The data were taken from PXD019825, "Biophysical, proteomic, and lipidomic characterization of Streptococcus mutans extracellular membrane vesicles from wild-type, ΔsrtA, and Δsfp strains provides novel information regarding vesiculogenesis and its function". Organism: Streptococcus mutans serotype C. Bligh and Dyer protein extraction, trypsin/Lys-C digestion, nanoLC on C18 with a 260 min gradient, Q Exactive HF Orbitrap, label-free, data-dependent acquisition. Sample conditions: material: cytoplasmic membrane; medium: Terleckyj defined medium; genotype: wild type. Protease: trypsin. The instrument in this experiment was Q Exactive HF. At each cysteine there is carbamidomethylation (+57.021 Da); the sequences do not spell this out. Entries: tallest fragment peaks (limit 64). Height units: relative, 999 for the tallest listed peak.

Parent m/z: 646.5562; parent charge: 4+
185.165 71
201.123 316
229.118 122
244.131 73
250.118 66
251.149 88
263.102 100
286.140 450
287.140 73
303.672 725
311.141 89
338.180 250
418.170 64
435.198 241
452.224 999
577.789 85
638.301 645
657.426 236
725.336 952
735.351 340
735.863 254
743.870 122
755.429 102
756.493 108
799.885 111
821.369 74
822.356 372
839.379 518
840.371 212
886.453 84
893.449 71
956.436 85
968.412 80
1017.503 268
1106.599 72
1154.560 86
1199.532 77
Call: GLDIDKIMMHLSDQFNSWNYR
ID confidence: high, 99%
Modifications: none | Bond coverage: 11 of 20 | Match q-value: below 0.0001 | From protein: YrdC-like domain-containing protein (SMU_1377c, Q8DTG7) | Organism: Streptococcus mutans | Order not fixed by the main ion series: G1-D3, I4-I7, L11-D13, Q14-F15, Y20-R21
Assignments: 452.224 = y3; 725.336 = y5; 638.301 = y4; 839.379 = y6; 286.140 = b3; 822.356 = y6-NH3; 735.351 = b13^2+; 201.123 = int. LS; 1017.503 = b9; 338.180 = y2; 435.198 = y3-NH3; 840.371 = y13-H2O^2+; 229.118 = int. LD; 755.429 = b7; 311.141 = y4-NH3^2+; 251.149 = int. HL; 1154.560 = b10; 577.789 = b10^2+; 886.453 = b8; 821.369 = y6-H2O; 244.131 = int. DK